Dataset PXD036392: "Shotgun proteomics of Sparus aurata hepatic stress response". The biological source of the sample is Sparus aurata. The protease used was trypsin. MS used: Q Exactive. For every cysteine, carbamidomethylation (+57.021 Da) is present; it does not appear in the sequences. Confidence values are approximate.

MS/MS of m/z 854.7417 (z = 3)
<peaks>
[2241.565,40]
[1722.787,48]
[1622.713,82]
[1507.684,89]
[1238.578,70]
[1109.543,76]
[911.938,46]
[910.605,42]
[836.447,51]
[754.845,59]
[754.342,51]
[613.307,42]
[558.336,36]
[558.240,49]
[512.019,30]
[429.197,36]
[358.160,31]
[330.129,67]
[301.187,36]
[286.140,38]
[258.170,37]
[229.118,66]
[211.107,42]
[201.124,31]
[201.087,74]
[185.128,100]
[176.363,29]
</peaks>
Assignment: AIAEEVEVVDGPDESGEMFTRPGK
Estimated probability: 0.90
PTMs: none
Explained intensity: 71%
Bond coverage: 8 of 23
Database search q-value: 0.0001
Protein match: Cytochrome c1, heme protein, mitochondrial (Cyc1, A0A0F6MX22)
Position in protein: 129-152
Taxon: Sparus aurata
Annotation:
- b2, 185.13
- y14, 1507.68
- y15, 1622.71
- y10, 1109.54
- internal-AE, 201.09
- y11, 1238.58
- internal-AEE, 330.13
- internal-EV, 229.12
- y14(2+) 13C, 754.85
- y14(2+), 754.34
- y7, 836.45
- internal-EV-18, 211.11
- internal-AEEV, 429.20
- y5, 558.34
- y3, 301.19
- internal-EV-28, 201.12
- internal-EEV, 358.16